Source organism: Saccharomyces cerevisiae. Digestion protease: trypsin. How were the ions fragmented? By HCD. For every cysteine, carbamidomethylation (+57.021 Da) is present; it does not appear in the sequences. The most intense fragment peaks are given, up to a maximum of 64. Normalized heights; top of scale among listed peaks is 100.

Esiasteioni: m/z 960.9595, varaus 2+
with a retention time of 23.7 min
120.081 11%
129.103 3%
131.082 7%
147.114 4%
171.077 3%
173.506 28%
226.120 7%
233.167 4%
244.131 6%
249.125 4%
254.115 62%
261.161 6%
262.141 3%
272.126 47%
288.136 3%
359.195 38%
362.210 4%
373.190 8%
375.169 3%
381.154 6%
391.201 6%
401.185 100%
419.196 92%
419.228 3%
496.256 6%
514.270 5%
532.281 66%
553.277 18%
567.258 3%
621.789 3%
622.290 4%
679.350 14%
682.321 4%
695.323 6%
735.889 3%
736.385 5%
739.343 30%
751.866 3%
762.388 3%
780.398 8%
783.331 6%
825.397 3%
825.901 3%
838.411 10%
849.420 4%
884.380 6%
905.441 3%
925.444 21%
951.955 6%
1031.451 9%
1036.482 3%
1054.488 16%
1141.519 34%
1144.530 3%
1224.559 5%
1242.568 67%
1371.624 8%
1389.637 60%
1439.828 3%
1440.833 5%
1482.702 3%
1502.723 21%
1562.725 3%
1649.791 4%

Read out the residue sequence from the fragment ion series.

The neutral mass of the precursor (m/z 960.9595, 2+) is 1919.904 Da.

y ions read from the C-terminal end; the starting point is water plus a proton (19.018):
y1 147.114: +128.096 = K
y2 262.141: +115.027 = D
y3 359.195: +97.054 = P
y4 496.256: +137.061 = H
y5 553.277: +57.021 = G
y6 682.321: +129.044 = E
y7 739.343: +57.022 = G
y8 838.411: +99.068 = V
y9 925.444: +87.033 = S
y10 1054.488: +129.044 = E
y11 1141.519: +87.031 = S
y12 1242.568: +101.049 = T
y13 1389.637: +147.069 = F
y14 1502.723: +113.086 = L/I
y15 1649.791: +147.068 = F
Delta (MH+ - last y): 271.12 = a gap that may be D + R (this step gives no order)

From a start of one proton (1.007), the b ions read from the N-terminal end:
b 171.077: +170.070 = an unread stretch
b 272.126: +101.049 = T
b 419.196: +147.070 = F
b 532.281: +113.085 = L/I
b 679.350: +147.069 = F
b 780.398: +101.048 = T
b 1562.725: +782.327 = an unread stretch
MH+ less water exceeds the last b ion by 340.18, corresponding to an unread stretch

Combined: (170.070 Da)TFLFTSESVGEGHPDK. These steps give only the mass of each gap. L = Leu or Ile.

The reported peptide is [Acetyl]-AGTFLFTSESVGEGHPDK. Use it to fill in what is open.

[Acetyl]-AG weighs 170.069, for the gap of 170.070.
The whole peptide comes to 1919.890 Da, against 1919.904 measured.

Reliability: confident
Fragment ions: 147.114 is y1, 262.141 is y2, 359.195 is y3, 496.256 is y4, 553.277 is y5, 682.321 is y6, 739.343 is y7, 838.411 is y8, 925.444 is y9, 1054.488 is y10, 1141.519 is y11, 1242.568 is y12, 621.789 is y12^2+, 1389.637 is y13, 695.323 is y13^2+, 1502.723 is y14, 751.866 is y14^2+, 1649.791 is y15, 825.397 is y15^2+, 171.077 is b2, 272.126 is b3, 419.196 is b4, 532.281 is b5, 679.350 is b6, 780.398 is b7, 1562.725 is b15, 129.103 is y1-18, 1036.482 is y10-18, 1224.559 is y12-18, 1371.624 is y13-18, 254.115 is b3-18, 401.185 is b4-18, 514.270 is b5-18, 762.388 is b7-18, 849.420 is b8-18, 244.131 is a3, 391.201 is a4, 951.955 is precursor-18^2+, 233.167 is int FL-28, 249.125 is int TF, 261.161 is int FL, 362.210 is int TFL, 381.154 is int GEGH, 120.081 is immonium F, 622.290 is y12^2+ isotope, 825.901 is y15^2+ isotope